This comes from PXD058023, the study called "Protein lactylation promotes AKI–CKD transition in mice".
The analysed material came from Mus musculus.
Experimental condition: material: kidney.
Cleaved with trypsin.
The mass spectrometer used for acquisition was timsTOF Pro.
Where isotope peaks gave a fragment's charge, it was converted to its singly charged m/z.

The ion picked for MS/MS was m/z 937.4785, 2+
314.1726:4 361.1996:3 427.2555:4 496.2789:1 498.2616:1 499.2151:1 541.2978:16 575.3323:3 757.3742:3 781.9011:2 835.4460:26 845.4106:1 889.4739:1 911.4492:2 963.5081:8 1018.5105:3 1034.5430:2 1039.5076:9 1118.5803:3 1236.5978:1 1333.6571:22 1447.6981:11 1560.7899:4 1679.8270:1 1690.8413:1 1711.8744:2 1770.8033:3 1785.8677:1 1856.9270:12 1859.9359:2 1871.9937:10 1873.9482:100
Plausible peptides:
1) AIEINPDSAQPYK[+86.0368]WR - very likely
Mods: hydroxyisobutyrylation on K13 | Molecular formula: C85H128N22O26 | Calculated mass: 1872.9370 Da | Intensity explained: 84% | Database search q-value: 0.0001
Fragment ions: y2 (361.1996), y3 (575.3323), y5 (835.4460), y6 (963.5081), y7 (1034.5430), y9 (1236.5978), y10 (1333.6571), y11 (1447.6981), y12 (1560.7899), y13++ (845.4106), b3 (314.1726), b4 (427.2555), b5 (541.2978), b9 (911.4492), b10 (1039.5076), b13++ (757.3742), y14-NH3 (1785.8677), p (1873.9482), internal-PDSAQ (499.2151)